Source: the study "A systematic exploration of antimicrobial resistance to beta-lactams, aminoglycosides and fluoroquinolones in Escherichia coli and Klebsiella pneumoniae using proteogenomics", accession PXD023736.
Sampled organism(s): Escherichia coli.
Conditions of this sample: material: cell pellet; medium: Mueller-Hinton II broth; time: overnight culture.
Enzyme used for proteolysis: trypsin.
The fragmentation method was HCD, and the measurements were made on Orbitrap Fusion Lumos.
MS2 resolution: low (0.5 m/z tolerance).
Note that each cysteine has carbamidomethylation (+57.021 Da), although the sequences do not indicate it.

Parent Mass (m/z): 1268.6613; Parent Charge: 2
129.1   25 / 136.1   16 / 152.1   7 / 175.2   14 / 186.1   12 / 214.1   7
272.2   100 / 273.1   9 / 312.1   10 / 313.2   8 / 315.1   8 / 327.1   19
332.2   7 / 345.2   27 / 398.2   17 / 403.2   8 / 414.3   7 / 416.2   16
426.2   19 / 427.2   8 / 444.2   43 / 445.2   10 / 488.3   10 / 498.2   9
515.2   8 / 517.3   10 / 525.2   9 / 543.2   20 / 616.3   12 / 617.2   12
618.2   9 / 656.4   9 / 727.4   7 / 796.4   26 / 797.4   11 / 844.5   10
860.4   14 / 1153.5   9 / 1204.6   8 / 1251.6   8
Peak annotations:
y3 332.2
y4 403.2
y5 517.3
y6 616.3
y8 860.4
y21²⁺ 1153.5
b3 345.2
b4 444.2
b5 543.2
b6 656.4
y1-H2O 129.1
y3-NH3 315.1
b2-NH3 214.1
b3-H2O 327.1
b4-H2O 426.2
b5-H2O 525.2
a4 416.2
a5 515.2
b4 M+1 445.2
Best hit: ETNVVLKPGM[+15.9949]TFTIEPM[+15.9949]VNAGKK
Conf.: 90%
Modified residues: oxidation on M10 and oxidation on M17
Formula: C111H186N28O35S2
Theoretical neutral mass: 2535.3077 Da
Bond coverage: 10 of 22
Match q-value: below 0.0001
Source protein: Methionine aminopeptidase (map, P0AE20)
Position in protein: 190-212
Observed mass: 2535.308 Da